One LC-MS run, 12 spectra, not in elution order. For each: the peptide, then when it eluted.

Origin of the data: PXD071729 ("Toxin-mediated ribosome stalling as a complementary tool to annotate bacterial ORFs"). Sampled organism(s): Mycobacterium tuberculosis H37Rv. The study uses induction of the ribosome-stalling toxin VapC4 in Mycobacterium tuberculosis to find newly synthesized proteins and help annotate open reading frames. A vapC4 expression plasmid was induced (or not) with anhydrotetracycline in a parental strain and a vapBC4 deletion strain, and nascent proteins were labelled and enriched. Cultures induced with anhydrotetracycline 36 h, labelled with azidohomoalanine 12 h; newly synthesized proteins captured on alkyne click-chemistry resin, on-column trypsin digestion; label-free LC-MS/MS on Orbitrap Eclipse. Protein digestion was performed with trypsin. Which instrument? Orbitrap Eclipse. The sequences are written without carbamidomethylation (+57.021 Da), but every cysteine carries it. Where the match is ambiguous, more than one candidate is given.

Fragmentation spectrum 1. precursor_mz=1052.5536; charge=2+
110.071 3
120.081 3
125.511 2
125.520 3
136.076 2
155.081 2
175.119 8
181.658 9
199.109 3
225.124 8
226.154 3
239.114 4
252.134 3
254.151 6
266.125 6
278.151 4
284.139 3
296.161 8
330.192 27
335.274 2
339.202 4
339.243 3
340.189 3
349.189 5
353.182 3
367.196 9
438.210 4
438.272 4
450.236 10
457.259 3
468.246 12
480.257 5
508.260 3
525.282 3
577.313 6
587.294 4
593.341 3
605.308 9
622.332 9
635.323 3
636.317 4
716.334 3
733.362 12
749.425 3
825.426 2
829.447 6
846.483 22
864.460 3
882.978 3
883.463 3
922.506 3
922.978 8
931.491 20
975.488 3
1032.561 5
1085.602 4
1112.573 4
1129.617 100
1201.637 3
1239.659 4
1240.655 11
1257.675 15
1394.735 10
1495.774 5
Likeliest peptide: [Acetyl]-TVPPTATHQPWPGVIAAYR - 0.99
Explained peaks: 110.071 (imm. H); 136.076 (imm. Y); 155.081 (PG internal); 175.119 (y1); 199.109 (PT internal); 225.124 (b2-H2O); 239.114 (TH internal); 254.151 (PGV internal); 266.125 (HQ internal); 278.151 (PPT-H2O internal); 284.139 (PW internal); 296.161 (PPT internal); 340.189 (b3); 367.196 (PPTA internal); 438.210 (ATHQ internal); 438.272 (PGVIA internal); 468.246 (PPTAT internal); 480.257 (y4); 593.341 (y5); 605.308 (PPTATH internal); 749.425 (y7); 825.426 (y15-H2O++); 846.483 (y8); 922.978 (y17-NH3++); 931.491 (y17++); 975.488 (b9); 1032.561 (y9); 1129.617 (y10); 1240.655 (y11-NH3); 1257.675 (y11); 1394.735 (y12); 1495.774 (y13)
Eluted at 112.6 min

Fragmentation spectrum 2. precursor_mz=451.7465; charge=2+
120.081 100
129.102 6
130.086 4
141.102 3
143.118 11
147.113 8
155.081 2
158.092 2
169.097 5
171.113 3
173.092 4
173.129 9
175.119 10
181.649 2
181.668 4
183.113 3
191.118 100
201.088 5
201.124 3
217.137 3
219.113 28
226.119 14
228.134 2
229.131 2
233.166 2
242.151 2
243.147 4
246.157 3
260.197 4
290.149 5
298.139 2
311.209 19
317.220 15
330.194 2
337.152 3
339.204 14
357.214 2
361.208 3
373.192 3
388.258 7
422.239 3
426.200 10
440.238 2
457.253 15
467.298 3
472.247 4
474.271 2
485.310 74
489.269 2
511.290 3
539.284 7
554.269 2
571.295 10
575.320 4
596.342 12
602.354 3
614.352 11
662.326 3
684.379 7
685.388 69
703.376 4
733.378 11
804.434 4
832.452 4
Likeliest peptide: AFINPANR - 0.99
Explained peaks: 120.081 (imm. F); 158.092 (y1-NH3); 175.119 (y1); 191.118 (a2); 219.113 (b2); 229.131 (y4++); 457.253 (y4); 554.269 (y5-NH3); 571.295 (y5); 684.379 (y6)
Another precursor seems to contribute: AFAEPAGIK/2 at m/z 452.25, with 147.113 (y1); 260.197 (y2); 290.149 (b3); 317.220 (y3); 388.258 (y4); 485.310 (y5); 614.352 (y6); 685.388 (y7)
Eluted at 78.7 min

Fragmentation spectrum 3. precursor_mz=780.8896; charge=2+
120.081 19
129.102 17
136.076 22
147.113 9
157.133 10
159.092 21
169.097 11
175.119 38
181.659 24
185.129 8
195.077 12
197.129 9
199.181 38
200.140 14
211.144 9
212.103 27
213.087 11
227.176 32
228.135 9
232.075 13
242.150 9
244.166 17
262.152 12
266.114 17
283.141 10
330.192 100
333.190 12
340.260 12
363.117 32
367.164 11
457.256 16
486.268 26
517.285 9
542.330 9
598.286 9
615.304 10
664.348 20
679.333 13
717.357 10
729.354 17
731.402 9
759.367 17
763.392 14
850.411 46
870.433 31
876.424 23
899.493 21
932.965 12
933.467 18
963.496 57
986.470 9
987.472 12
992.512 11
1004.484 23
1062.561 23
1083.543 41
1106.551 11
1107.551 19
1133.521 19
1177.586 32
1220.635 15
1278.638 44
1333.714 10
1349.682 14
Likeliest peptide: NPATDVLADMVTASR - 0.99
Explained peaks: 175.119 (y1); 195.077 (b2-NH3); 212.103 (b2); 262.152 (y2); 266.114 (b3-NH3); 283.141 (b3); 333.190 (y3); 367.164 (b4-NH3); 598.286 (b6); 664.348 (y6); 850.411 (y8); 963.496 (y9); 1062.561 (y10); 1177.586 (y11); 1278.638 (y12); 1349.682 (y13)
Another precursor seems to contribute: IILLNSEFSGPQIK/2 at m/z 779.95, with 147.113 (y1); 227.176 (b2); 340.260 (b3); 542.330 (y5); 992.512 (y9); 1106.551 (y10)
Eluted at 118.3 min

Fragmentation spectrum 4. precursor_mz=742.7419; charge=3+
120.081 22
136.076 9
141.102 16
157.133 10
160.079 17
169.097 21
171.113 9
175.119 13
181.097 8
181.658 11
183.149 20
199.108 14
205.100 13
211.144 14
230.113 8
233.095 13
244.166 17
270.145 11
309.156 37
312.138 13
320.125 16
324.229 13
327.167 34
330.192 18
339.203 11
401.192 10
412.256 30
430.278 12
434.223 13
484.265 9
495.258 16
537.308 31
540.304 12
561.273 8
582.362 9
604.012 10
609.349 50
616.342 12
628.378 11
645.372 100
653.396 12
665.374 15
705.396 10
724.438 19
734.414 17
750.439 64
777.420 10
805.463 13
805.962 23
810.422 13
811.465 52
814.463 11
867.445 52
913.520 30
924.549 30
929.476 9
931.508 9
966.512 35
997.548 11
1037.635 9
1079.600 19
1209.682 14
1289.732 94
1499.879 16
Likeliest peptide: MTPAPTQPIPILVGGHADAALR - 0.99
Explained peaks: 141.102 (PA-CO internal); 169.097 (PA internal); 171.113 (TP-CO internal); 175.119 (y1); 181.097 (TP-H2O internal); 183.149 (PI-CO internal); 199.108 (TP internal); 205.100 (a2); 211.144 (PI internal); 230.113 (TQ internal); 233.095 (b2); 270.145 (TPA internal); 309.156 (PTQ-H2O internal); 312.138 (b3-H2O); 324.229 (IPI internal); 327.167 (PTQ internal); 339.203 (QPI internal); 401.192 (b4); 430.278 (y4); 434.223 (y9++); 495.258 (PAPTQ internal); 537.308 (PTQPI internal); 540.304 (y11++); 616.342 (y6); 645.372 (y13++); 665.374 (y20+++); 750.439 (y15++); 805.463 (y16-H2O++); 805.962 (y16-NH3++); 810.422 (y8); 814.463 (y16++); 867.445 (y9); 913.520 (y18++); 966.512 (y10); 1079.600 (y11); 1289.732 (y13); 1499.879 (y15)
Another precursor seems to contribute: GAFGDLLSAAGLPAPK/2 at m/z 742.91, with 244.166 (y2); 412.256 (y4); 582.362 (y6); 653.396 (y7); 724.438 (y8); 811.465 (y9); 924.549 (y10); 1037.635 (y11); 1209.682 (y13)
Eluted at 128.9 min

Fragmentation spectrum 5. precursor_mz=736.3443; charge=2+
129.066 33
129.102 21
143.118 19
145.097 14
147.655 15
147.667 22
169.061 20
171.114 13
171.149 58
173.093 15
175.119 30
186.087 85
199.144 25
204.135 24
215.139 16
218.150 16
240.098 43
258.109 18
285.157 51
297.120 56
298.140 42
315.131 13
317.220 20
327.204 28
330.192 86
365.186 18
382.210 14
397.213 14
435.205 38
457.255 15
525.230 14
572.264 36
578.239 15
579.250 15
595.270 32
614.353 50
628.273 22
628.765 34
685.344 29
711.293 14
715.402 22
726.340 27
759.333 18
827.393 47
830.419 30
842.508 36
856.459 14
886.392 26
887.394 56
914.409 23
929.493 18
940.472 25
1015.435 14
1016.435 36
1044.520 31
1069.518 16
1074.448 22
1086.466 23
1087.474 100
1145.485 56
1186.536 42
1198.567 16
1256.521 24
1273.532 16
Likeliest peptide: VVQACNDLHCAGK - 0.99
Explained peaks: 129.102 (y1-H2O); 171.149 (a2); 199.144 (b2); 204.135 (y2); 327.204 (b3); 435.205 (y4); 572.264 (y5); 628.273 (y11-H2O++); 628.765 (y11-NH3++); 685.344 (y6); 914.409 (y8); 1074.448 (y9); 1145.485 (y10); 1256.521 (y11-NH3); 1273.532 (y11)
Another precursor seems to contribute: ANVVAEGAYPYCR/2 at m/z 735.35, with 175.119 (y1); 186.087 (b2); 285.157 (b3); 595.270 (y4); 886.392 (y7); 1015.435 (y8); 1086.466 (y9)
Eluted at 79.7 min

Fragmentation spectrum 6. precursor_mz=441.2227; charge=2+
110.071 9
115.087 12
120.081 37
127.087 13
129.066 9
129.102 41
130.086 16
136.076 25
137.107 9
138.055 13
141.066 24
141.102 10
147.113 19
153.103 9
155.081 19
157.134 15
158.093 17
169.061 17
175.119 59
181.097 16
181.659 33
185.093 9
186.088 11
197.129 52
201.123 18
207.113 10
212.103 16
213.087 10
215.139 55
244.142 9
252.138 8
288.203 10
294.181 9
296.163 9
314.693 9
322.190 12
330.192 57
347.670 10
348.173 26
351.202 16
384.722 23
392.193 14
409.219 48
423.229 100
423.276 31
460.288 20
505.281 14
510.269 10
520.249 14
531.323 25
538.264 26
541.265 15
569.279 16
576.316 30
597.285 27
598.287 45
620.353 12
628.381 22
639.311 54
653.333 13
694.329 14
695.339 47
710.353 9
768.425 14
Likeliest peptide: ELTESFR - 0.98
Explained peaks: 120.081 (imm. F); 158.093 (y1-NH3); 175.119 (y1); 215.139 (a2); 322.190 (y2); 392.193 (y3-NH3); 409.219 (y3); 520.249 (y4-H2O); 538.264 (y4); 639.311 (y5)
Eluted at 74.1 min

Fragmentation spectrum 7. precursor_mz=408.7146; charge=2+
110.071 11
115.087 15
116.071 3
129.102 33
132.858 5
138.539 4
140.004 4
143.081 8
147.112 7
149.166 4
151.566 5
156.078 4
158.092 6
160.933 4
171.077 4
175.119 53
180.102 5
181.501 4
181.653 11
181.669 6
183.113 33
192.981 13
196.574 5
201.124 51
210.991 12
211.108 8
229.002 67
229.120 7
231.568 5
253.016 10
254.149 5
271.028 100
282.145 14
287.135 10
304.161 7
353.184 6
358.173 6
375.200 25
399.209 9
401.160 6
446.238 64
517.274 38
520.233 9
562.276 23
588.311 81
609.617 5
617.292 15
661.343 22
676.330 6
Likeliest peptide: EVAAAAER - 0.99
Explained peaks: 115.087 (AA-CO internal); 143.081 (AA internal); 158.092 (y1-NH3); 175.119 (y1); 201.124 (a2); 211.108 (b2-H2O); 229.120 (b2); 282.145 (b3-H2O); 287.135 (y2-NH3); 304.161 (y2); 353.184 (b4-H2O); 358.173 (y3-NH3); 375.200 (y3); 446.238 (y4); 517.274 (y5); 588.311 (y6)
Eluted at 20.8 min

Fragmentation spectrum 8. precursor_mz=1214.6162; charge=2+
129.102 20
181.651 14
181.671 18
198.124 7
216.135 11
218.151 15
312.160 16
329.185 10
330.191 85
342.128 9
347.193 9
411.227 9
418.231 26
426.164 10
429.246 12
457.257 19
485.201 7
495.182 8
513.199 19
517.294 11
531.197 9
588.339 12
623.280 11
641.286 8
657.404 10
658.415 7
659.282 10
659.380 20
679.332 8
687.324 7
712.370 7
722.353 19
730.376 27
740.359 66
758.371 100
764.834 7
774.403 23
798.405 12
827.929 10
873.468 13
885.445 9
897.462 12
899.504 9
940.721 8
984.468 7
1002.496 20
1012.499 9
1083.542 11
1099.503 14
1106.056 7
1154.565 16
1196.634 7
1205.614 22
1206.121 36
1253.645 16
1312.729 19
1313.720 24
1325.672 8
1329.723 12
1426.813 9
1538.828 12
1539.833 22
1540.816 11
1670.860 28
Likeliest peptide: EAEGGSKVPEDTLNKVDAAVAEAK - 0.99
Explained peaks: 129.102 (y1-H2O); 198.124 (SK-H2O internal); 216.135 (SK internal); 218.151 (y2); 329.185 (y3-H2O); 347.193 (y3); 418.231 (y4); 426.164 (b5-H2O); 513.199 (b6-H2O); 517.294 (y5); 531.197 (b6); 588.339 (y6); 641.286 (b7-H2O); 659.380 (y7); 730.376 (a8); 740.359 (b8-H2O); 758.371 (b8); 774.403 (y8); 827.929 (b16++); 873.468 (y9); 885.445 (b17++); 984.468 (b10); 1099.503 (b11); 1106.056 (b22++); 1205.614 (precursor-H2O++); 1206.121 (precursor-NH3++); 1312.729 (y13-NH3); 1329.723 (y13); 1670.860 (y16)
Eluted at 119.5 min

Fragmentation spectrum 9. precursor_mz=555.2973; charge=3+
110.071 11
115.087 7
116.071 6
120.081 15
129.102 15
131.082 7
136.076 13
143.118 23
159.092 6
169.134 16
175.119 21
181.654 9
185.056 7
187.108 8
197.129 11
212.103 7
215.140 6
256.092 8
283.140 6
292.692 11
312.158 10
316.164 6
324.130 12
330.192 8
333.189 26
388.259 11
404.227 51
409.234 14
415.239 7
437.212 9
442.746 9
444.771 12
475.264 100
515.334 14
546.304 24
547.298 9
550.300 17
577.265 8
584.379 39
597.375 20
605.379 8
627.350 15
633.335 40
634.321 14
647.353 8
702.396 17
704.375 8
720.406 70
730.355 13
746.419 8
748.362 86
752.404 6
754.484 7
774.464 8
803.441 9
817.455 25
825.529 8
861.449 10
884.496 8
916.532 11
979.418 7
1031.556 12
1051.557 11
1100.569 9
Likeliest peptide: GILLHADPVDSAAATGR - 0.99
Explained peaks: 110.071 (imm. H); 143.118 (a2); 169.134 (PV-CO internal); 175.119 (y1); 197.129 (PV internal); 312.158 (DPV internal); 316.164 (y3-NH3); 324.130 (HAD internal); 333.189 (y3); 404.227 (y4); 409.234 (b8++); 475.264 (y5); 546.304 (y6); 605.379 (b6); 633.335 (y7); 702.396 (b7-H2O); 720.406 (b7); 730.355 (y8-H2O); 748.362 (y8); 817.455 (b8); 916.532 (b9); 1031.556 (b10); 1100.569 (b11-H2O)
Eluted at 120.3 min

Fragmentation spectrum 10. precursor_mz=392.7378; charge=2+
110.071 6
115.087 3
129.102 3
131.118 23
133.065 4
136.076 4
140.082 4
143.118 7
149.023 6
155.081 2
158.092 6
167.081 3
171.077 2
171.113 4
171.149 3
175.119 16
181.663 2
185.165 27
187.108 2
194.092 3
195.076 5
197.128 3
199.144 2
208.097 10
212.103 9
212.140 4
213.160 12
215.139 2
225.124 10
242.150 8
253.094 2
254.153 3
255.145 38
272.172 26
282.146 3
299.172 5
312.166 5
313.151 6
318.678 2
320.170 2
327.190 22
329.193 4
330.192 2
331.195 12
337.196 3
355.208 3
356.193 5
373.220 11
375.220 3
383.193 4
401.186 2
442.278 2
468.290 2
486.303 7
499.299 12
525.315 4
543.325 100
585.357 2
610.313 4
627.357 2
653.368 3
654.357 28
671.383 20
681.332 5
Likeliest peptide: LQGLTPR - 0.99
Explained peaks: 143.118 (GL-CO internal); 158.092 (y1-NH3); 171.113 (GL internal); 175.119 (y1); 197.128 (LT-H2O internal); 215.139 (LT internal); 225.124 (b2-NH3); 242.150 (b2); 255.145 (y2-NH3); 272.172 (y2); 282.146 (b3-NH3); 299.172 (b3); 327.190 (y6-H2O++); 355.208 (y3-H2O); 356.193 (y3-NH3); 373.220 (y3); 468.290 (y4-H2O); 486.303 (y4); 525.315 (y5-H2O); 543.325 (y5); 653.368 (y6-H2O); 654.357 (y6-NH3); 671.383 (y6)
Eluted at 73.2 min

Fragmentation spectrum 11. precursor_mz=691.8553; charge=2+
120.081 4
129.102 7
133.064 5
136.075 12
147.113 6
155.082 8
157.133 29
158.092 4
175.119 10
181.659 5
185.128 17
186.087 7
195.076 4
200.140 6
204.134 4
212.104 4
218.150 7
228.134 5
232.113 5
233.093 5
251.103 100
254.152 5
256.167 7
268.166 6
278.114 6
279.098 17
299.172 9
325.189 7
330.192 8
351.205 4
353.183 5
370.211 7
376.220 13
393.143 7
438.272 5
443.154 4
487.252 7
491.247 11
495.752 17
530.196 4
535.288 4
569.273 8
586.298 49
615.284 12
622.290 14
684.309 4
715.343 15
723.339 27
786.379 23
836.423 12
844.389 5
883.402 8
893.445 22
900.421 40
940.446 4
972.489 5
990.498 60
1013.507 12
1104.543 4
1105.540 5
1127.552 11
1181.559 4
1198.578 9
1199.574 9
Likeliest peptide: ALANLNAEPNAER - 0.99
Explained peaks: 157.133 (a2); 158.092 (y1-NH3); 175.119 (y1); 185.128 (b2); 186.087 (AN internal); 200.140 (NL-CO internal); 212.104 (PN internal); 228.134 (NL internal); 256.167 (b3); 299.172 (LAN internal); 353.183 (b4-NH3); 370.211 (b4); 569.273 (y5-NH3); 586.298 (y5); 715.343 (y6); 786.379 (y7); 883.402 (y8-NH3); 900.421 (y8); 990.498 (b10-H2O); 1013.507 (y9); 1127.552 (y10); 1181.559 (y11-NH3); 1198.578 (y11); 1199.574 (y11 13C)
Another precursor seems to contribute: DYNPGLTMDSAAK/2 at m/z 691.82, with 147.113 (y1); 218.150 (y2); 279.098 (b2); 376.220 (y4); 393.143 (b3); 491.247 (y5); 622.290 (y6); 723.339 (y7); 836.423 (y8); 893.445 (y9); 1104.543 (y11)
Eluted at 74.3 min

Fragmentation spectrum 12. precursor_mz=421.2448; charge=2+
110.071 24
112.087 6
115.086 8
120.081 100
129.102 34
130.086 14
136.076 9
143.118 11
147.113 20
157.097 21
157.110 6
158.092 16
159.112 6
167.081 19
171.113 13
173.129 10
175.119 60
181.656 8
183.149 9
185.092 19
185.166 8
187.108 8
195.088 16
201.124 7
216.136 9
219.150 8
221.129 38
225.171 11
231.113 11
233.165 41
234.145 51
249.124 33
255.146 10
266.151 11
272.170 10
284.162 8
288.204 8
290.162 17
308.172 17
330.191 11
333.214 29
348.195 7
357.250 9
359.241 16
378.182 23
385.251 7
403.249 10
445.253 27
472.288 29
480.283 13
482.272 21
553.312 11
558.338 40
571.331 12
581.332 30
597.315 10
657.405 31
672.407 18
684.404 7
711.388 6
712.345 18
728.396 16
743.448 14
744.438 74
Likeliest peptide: LFTFVSK - 0.99
Explained peaks: 120.081 (imm. F); 129.102 (y1-H2O); 130.086 (y1-NH3); 147.113 (y1); 216.136 (y2-H2O); 233.165 (a2); 234.145 (y2); 333.214 (y3); 348.195 (TFV internal); 480.283 (y4); 581.332 (y5); 728.396 (y6)
Another precursor seems to contribute: RLPDALR/2 at m/z 420.76, with 175.119 (y1); 288.204 (y2); 359.241 (y3); 482.272 (b4); 553.312 (b5); 684.404 (y6)
Eluted at 102.6 min